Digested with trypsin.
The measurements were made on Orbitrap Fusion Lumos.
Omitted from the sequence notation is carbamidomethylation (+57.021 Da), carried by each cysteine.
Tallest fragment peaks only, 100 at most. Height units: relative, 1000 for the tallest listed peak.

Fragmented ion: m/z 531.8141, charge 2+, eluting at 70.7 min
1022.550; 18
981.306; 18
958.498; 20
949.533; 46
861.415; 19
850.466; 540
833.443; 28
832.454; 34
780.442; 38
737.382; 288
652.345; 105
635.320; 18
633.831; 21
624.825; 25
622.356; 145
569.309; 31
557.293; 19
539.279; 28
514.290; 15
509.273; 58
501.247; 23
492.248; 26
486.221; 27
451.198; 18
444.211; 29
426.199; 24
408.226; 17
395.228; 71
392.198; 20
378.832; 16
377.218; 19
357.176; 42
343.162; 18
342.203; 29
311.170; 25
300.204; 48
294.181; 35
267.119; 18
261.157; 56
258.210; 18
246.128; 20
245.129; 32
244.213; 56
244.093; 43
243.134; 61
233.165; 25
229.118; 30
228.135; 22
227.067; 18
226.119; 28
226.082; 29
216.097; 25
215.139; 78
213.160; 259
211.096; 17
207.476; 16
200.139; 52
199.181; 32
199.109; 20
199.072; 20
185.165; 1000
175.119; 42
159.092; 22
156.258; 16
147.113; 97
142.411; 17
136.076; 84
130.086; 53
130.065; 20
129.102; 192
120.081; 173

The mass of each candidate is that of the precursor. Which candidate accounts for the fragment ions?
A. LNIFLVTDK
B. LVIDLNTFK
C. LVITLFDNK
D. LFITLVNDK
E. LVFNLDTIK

Selected: B, LVIDLNTFK. Matched fragment ions of the b and y series: 3 for A, 9 for B, 6 for C, 3 for D and 4 for E.

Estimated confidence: 0.99
Assignments: 120.081 (Imm-F), 129.102 (y1-H2O), 130.086 (y1-NH3), 147.113 (y1), 185.165 (a2), 200.139 (internal LN-CO), 213.160 (b2), 216.097 (internal NT), 228.135 (internal LN), 229.118 (internal ID), 294.181 (y2), 342.203 (internal IDL), 343.162 (internal DLN), 377.218 (y3-H2O), 395.228 (y3), 444.211 (internal DLNT), 492.248 (y4-NH3), 509.273 (y4), 622.356 (y5), 737.382 (y6), 832.454 (y7-H2O), 833.443 (y7-NH3), 850.466 (y7), 949.533 (y8)